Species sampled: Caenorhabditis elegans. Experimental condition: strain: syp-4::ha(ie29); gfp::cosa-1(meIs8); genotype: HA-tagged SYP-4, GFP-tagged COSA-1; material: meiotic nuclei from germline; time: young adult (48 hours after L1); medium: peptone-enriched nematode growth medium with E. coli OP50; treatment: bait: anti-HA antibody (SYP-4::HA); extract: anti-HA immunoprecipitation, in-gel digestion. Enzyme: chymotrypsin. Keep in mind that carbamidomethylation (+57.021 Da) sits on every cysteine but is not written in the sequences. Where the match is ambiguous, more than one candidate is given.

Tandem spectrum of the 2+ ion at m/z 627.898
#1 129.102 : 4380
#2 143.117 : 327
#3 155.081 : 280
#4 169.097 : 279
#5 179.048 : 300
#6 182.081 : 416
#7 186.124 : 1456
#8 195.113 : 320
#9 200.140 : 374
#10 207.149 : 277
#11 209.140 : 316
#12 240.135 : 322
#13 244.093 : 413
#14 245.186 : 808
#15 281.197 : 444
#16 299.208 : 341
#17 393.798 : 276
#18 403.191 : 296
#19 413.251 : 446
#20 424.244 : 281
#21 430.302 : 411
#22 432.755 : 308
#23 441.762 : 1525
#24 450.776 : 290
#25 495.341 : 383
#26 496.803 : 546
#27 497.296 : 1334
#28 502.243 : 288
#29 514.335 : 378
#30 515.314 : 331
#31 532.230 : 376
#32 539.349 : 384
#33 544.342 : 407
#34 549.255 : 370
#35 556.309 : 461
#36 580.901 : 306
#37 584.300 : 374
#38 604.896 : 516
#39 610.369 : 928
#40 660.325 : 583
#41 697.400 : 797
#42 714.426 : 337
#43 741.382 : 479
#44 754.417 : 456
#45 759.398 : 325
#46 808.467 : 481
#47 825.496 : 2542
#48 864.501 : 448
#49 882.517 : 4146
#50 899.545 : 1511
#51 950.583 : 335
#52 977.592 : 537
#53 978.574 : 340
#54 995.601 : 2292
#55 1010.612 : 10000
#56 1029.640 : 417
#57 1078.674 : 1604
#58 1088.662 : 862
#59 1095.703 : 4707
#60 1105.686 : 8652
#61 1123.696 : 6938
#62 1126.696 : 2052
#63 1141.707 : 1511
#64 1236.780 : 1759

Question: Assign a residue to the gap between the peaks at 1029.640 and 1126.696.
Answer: The gap comes to 97.056. The residue that fits is proline (P), residue mass 97.053.

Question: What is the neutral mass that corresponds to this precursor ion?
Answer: That works out to 1253.781 Da: (m/z − 1.00728) × 2.

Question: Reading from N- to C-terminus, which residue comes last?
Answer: L/I, leucine or isoleucine.

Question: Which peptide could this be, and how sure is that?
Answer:
1. KPIRDSKGKIL (prob. 0.99)

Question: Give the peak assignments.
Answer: 186.124 is internal KG; 245.186 is y2; 299.208 is internal GKI; 413.251 is b7++; 430.302 is y4; 432.755 is b8-H2O++; 441.762 is b8++; 495.341 is b4; 496.803 is b9-H2O++; 497.296 is b9-NH3++; 610.369 is b5; 697.400 is b6; 808.467 is b7-NH3; 825.496 is b7; 864.501 is b8-H2O; 882.517 is b8; 1010.612 is b9; 1029.640 is y9; 1095.703 is a10; 1105.686 is b10-H2O; 1123.696 is b10; 1126.696 is y10

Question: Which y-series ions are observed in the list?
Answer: y2, y4, y9 and y10.

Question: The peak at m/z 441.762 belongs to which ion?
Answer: That's b8++ at m/z 441.762, in other words the first 8 residues (KPIRDSKG), charge 2+.

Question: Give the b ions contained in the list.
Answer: b4, b5, b6, b7, b8, b9 and b10.

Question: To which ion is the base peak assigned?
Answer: m/z 1010.612 represents b9, namely the first 9 residues (KPIRDSKGK), charge 1+.